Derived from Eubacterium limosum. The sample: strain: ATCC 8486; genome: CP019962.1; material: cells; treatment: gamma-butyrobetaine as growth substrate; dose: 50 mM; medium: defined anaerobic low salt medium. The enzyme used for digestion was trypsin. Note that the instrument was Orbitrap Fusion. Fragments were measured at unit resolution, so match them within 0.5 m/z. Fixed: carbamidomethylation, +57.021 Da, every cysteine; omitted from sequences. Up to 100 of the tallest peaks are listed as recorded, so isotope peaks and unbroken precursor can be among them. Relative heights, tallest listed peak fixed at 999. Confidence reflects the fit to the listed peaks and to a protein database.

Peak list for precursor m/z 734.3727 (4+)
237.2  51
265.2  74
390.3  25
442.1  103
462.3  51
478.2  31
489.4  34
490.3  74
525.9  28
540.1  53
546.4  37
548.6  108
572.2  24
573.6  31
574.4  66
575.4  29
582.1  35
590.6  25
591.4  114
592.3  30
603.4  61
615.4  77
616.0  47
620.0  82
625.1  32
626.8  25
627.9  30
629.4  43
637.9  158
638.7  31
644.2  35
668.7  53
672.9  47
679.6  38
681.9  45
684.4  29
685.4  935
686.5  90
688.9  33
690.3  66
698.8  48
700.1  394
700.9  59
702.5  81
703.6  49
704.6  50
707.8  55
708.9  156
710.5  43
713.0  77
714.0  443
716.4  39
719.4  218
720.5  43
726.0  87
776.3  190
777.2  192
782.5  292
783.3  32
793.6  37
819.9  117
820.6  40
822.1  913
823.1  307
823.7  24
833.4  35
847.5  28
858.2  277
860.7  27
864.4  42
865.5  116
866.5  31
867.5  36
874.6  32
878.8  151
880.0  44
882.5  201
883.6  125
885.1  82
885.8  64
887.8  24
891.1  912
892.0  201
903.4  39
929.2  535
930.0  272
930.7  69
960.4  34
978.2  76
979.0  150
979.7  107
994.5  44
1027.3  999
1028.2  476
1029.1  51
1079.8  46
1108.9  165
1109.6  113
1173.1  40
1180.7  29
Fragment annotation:
- y11++, 708.9
- y13++ +PE, 822.1
- y13+++, 548.6
- y14++ +L, 878.8
- y15++ +T, 929.2
- y15+++, 620.0
- y17++ +PV, 1027.3
- y17+++, 685.4
- y18++ +Y, 1108.9
- y19+++ +Q, 782.5
- y20+++ +I, 819.9
- y22+++ +VN, 891.1
- b2 +TY, 265.2
- b4 +VN, 478.2
- b5 +I, 591.4
- b6 +Q, 719.4
- b7 +Y, 882.5
- b8 +P, 979.7
- b6-NH3, 702.5
- b7-NH3, 865.5
- a2, 237.2
- b5 isotope, 592.3
- b6 isotope, 720.5
- b7-NH3 isotope, 866.5
- b7 isotope, 883.6
Putative peptide: TYVNIQYPVTLPEYHFEQVSEHIK
Probability correct: 99%
Molecular formula: C137H200N32O40
Monoisotopic mass: 2933.4600 Da
Error: +0.6 ppm
Bonds covered: 10 of 23
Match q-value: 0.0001
Protein's organism: Eubacterium limosum
Observed mass: 2933.462 Da